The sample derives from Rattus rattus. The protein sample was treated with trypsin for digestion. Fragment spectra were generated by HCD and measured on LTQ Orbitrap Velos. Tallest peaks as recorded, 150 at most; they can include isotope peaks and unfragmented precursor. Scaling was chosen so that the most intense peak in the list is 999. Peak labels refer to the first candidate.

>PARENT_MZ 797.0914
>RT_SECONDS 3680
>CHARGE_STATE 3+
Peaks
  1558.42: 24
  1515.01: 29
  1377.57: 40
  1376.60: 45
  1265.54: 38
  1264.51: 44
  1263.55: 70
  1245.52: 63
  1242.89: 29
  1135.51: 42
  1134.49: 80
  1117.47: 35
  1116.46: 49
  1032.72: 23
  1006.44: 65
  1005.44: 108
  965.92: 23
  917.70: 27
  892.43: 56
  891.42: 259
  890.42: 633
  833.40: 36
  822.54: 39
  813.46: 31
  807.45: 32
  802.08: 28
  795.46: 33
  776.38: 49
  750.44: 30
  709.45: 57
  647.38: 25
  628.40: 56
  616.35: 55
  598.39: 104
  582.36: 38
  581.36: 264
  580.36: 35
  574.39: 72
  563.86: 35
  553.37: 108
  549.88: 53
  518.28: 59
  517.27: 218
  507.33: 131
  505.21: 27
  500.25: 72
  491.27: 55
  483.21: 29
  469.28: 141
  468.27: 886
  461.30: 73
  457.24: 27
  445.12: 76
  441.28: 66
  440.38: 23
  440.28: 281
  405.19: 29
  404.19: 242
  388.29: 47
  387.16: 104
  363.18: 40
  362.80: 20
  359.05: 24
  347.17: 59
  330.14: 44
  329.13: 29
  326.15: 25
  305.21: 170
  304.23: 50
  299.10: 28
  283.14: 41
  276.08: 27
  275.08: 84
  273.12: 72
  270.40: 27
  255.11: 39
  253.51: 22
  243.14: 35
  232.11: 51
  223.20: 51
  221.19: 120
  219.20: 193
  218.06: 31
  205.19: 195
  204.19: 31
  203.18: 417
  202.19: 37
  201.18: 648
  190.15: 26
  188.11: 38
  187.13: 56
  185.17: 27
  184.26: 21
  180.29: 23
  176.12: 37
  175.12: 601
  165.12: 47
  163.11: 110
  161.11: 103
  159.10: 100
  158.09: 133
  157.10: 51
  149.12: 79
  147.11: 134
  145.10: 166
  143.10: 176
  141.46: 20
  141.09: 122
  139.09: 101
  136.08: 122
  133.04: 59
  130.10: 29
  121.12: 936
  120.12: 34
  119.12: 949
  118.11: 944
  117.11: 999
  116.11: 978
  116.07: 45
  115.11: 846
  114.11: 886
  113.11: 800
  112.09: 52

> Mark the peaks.
175.12: y1+ +R | 347.17: y3+ +GD | 404.19: y4+ +G | 517.27: y5+ +I | 616.35: y6+ +V | 776.38: y7+ +C(cam) | 833.40: y8+ +G | 890.42: y9+ +G | 1005.44: y10+ +D | 1134.49: y11+ +E | 1263.55: y12+ +E | 1376.60: y13+ +L | 468.27: b1+ +(itraq8)-Y | 581.36: b2+ +I | 507.33: b3++ +K(itraq8) | 563.86: b4++ +L | 628.40: b5++ +E | 750.44: b7++ +ED | 807.45: b9++ +GG | 158.09: y1-NH3+ | 273.12: y2-NH3+ | 330.14: y3-NH3+ | 387.16: y4-NH3+ | 500.25: y5-NH3+ | 1116.46: y11-H2O+ | 1245.52: y12-H2O+ | 440.28: a1+ | 553.37: a2+ | 218.06: int GC(cam) | 243.14: int LE | 275.08: int GGC(cam) | 112.09: immonium R-NH3 | 133.04: immonium C(cam) | 136.08: immonium Y | 305.21: whole tag | 113.11: reporter | 114.11: reporter | 115.11: reporter | 116.11: reporter | 117.11: reporter | 118.11: reporter | 119.12: reporter | 120.12: reporter | 121.12: reporter | 176.12: y1+ M+1 | 276.08: int GGC(cam) M+1 | 405.19: y4+ M+1 | 441.28: a1+ M+1 | 469.28: b1+ M+1 | 518.28: y5+ M+1 | 582.36: b2+ M+1 | 891.42: y9+ M+1 | 892.43: y9+ M+2 | 1006.44: y10+ M+1 | 1117.47: y11-H2O+ M+1 | 1135.51: y11+ M+1

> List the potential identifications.
  (itraq8)-YIK(itraq8)LEEDGGC(cam)VIGGDR [0.99]

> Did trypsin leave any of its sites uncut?
1, after K3.

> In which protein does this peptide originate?
Deubiquitinating protein VCPIP1 (Vcpip1, Q8CF97, Rattus norvegicus), residues 387 to 402.

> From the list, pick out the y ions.
y1, y3, y4, y5, y6, y7, y8, y9, y10, y11, y12 and y13.

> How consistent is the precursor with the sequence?
The computed m/z is 797.0929; the error is therefore -1.9 ppm.